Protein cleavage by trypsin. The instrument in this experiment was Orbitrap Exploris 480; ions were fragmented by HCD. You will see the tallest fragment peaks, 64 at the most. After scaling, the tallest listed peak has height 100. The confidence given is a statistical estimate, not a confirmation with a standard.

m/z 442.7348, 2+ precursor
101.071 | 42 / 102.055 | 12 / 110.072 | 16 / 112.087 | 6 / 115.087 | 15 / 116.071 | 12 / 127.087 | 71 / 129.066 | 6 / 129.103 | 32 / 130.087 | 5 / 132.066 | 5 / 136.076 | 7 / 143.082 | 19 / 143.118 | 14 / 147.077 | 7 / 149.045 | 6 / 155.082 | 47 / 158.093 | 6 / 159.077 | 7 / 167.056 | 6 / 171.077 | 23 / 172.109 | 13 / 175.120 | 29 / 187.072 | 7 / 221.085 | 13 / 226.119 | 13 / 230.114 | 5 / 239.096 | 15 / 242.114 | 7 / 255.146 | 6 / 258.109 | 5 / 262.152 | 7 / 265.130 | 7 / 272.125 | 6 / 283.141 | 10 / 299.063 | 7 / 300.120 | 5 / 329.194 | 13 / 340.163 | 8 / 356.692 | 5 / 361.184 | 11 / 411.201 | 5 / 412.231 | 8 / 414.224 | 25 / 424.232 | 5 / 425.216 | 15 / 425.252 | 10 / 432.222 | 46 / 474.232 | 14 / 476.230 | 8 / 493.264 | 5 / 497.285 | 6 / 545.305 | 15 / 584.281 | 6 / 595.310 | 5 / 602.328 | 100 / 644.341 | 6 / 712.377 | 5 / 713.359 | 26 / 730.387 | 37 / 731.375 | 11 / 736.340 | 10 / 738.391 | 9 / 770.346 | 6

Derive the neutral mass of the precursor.
That works out to 883.455 Da: (m/z − 1.00728) × 2.

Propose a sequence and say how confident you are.
GPQGFPGPK (confidence 98%)

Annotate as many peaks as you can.
545.305 y5; 602.328 y6; 730.387 y7; 414.224 y8++; 155.082 b2; 283.141 b3; 340.163 b4; 584.281 b6; 129.103 y1-H2O; 130.087 y1-NH3; 713.359 y7-NH3; 265.130 b3-H2O; 127.087 a2; 255.146 a3; 101.071 imm. Q